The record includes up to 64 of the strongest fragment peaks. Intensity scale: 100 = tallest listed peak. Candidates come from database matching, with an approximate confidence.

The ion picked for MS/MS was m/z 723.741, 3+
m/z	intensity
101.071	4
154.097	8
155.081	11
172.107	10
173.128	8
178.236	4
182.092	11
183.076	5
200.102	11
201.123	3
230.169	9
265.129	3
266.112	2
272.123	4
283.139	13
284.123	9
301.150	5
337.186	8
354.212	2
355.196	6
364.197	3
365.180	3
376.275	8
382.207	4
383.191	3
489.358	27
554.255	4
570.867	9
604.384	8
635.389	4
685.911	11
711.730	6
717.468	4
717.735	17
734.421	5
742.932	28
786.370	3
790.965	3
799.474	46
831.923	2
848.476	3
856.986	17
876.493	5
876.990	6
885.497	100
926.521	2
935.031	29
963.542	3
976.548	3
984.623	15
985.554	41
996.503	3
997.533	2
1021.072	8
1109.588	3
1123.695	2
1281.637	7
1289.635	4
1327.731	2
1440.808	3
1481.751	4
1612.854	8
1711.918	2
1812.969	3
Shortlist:
#1 QATVGDINTERPGLLDLK(tmt) - 0.99
Modified residues: a TMT 6/10/11-plex tag on K18 | Intensity explained: 85% | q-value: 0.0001 | From protein: Acyl-CoA-binding protein (REEP5, A0ABI7WN12) | Protein's organism: Felis catus | Observed mass: 2168.201 Da
Explained peaks:
376.275  y1
489.358  y2
604.384  y3
717.468  y4
984.623  y7
570.867  y8(2+)
635.389  y9(2+)
685.911  y10(2+)
742.932  y11(2+)
799.474  y12(2+)
856.986  y13(2+)
885.497  y14(2+)
935.031  y15(2+)
985.554  y16(2+)
1021.072  y17(2+)
200.102  b2
301.150  b3
1123.695  y8-NH3
734.421  y11-NH3(2+)
790.965  y12-NH3(2+)
848.476  y13-NH3(2+)
876.493  y14-H2O(2+)
876.990  y14-NH3(2+)
926.521  y15-NH3(2+)
976.548  y16-H2O(2+)
182.092  b2-H2O
183.076  b2-NH3
283.139  b3-H2O
284.123  b3-NH3
382.207  b4-H2O
383.191  b4-NH3
554.255  b6-H2O
831.923  b16-H2O(2+)
101.071  a1
172.107  a2
717.735  precursor-H2O(3+)
155.081  internal PG
173.128  internal TV-CO
201.123  internal TV
272.123  internal VGD
230.169  tag ion

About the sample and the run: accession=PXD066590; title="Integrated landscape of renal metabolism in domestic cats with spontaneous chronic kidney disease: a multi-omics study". This sample is of Felis catus origin. enzyme=trypsin. Spectra from Orbitrap Fusion Lumos.